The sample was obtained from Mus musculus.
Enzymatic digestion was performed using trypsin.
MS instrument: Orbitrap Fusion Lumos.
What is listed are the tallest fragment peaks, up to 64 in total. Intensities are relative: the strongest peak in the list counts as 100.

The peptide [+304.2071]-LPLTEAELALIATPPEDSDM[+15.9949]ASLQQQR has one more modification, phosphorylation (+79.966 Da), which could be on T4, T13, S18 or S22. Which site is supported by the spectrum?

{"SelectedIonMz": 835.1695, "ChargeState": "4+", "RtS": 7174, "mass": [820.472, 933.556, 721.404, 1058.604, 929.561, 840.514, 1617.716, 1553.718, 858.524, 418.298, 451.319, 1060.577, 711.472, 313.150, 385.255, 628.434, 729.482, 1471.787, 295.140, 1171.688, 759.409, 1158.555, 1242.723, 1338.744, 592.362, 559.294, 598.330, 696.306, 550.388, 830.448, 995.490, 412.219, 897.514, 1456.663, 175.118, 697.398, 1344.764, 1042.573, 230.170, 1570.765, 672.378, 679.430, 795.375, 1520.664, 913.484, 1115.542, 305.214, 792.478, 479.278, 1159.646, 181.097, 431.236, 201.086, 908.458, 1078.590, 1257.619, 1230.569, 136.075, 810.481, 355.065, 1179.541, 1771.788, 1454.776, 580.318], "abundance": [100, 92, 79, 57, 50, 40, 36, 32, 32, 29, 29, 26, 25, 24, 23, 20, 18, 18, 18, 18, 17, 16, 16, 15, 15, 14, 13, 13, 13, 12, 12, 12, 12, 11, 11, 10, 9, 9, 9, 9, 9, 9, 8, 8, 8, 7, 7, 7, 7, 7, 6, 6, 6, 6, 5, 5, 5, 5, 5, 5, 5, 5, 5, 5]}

A modification at T13 accounts for y10 at 1179.541, y13 at 1520.664 and y14 at 1617.716, whereas one at S18 does not. The evidence from b5 at 858.524, b6 at 929.561 and b7 at 1058.604 fits T13 and not T4. Placement on T13 fits y6 at 759.409, y7 at 830.448 and y14 at 1617.716; placement on S22 does not. With the modification at T13, the peptide reads [+304.2071]-LPLTEAELALIAT[+79.9663]PPEDSDM[+15.9949]ASLQQQR.

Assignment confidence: 99%
Matched peaks: y1 175.118, tag ion 305.214, b1 418.298, y3 431.236, y4 559.294, b3 628.434, y5 672.378, b4-18 711.472, b4 729.482, y6 759.409, y7 830.448, b5-18 840.514, b5 858.524, y8-64 913.484, b6 929.561, b7 1058.604, y10-64 1115.542, b8 1171.688, y10 1179.541, y11-64 1230.569, b9 1242.723, y13-64 1456.663, y13 1520.664, y14-64 1553.718, y14 1617.716, y16-98 1771.788